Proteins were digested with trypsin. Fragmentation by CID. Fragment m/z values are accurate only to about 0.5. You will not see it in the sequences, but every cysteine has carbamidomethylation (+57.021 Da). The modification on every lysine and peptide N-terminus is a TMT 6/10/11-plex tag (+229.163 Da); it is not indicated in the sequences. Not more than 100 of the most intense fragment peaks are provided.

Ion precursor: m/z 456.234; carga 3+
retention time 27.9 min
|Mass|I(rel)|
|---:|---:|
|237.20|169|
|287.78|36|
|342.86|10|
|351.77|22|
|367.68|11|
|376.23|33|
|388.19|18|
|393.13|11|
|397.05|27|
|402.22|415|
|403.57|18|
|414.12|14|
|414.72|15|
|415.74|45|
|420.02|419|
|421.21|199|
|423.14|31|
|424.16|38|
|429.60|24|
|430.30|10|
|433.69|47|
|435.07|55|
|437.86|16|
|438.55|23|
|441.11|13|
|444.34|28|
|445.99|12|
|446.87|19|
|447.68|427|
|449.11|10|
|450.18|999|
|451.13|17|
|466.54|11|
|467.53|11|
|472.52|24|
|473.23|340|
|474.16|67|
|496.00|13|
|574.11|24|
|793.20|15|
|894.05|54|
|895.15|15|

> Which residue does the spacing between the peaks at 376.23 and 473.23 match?
The interval measures 97.00 and matches proline (P), residue mass 97.05.

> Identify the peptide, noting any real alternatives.
GGECCTPK (99%)

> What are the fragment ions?
376.23 [y1] | 473.23 [y2] | 574.11 [y3] | 287.78 [y3^2] | 397.05 [b5^2] | 237.20 [y2^2 or b3^2] | 447.68 [y5^2 or b6^2] | 450.18 [parent-H2O^3] | 474.16 [y2+i]

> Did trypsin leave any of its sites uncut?
None.

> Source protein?
E3 ubiquitin-protein ligase RNF25 (Rnf25, Q9QZR0), residues 354 to 361.